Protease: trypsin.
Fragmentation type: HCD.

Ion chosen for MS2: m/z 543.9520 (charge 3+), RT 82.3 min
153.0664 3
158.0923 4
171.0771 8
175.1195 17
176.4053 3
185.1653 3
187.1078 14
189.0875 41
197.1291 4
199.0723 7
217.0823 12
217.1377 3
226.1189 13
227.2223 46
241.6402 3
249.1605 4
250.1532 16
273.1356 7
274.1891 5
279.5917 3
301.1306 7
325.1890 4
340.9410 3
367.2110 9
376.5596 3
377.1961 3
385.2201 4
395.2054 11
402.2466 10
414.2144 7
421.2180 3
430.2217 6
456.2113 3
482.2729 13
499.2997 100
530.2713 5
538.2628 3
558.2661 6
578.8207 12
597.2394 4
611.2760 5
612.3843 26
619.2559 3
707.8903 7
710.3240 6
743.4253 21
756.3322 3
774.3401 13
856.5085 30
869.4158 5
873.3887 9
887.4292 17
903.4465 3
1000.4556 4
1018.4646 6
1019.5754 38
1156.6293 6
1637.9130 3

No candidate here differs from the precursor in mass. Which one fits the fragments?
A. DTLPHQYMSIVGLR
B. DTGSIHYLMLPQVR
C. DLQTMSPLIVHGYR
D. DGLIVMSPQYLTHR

B
The counts of b and y ions that match are 2 for A, 16 for B, 2 for C and 1 for D.

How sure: 99%
Assignments: 158.0923 y1-NH3, 175.1195 y1, 189.0875 a2, 199.0723 b2-H2O, 217.0823 b2, 226.1189 int. PQ, 241.6402 y4-NH3 2+, 250.1532 y4 2+, 273.1356 int. HY-CO, 274.1891 y2, 301.1306 int. HY, 325.1890 int. PQV, 385.2201 y3-NH3, 395.2054 int. GSIH, 402.2466 y3, 414.2144 int. IHY, 456.2113 b5-H2O, 482.2729 y4-NH3, 499.2997 y4, 578.8207 y9 2+, 611.2760 b6, 612.3843 y5, 743.4253 y6, 756.3322 b7-H2O, 774.3401 b7, 856.5085 y7, 869.4158 b8-H2O, 887.4292 b8, 1000.4556 b9-H2O, 1018.4646 b9, 1019.5754 y8, 1156.6293 y9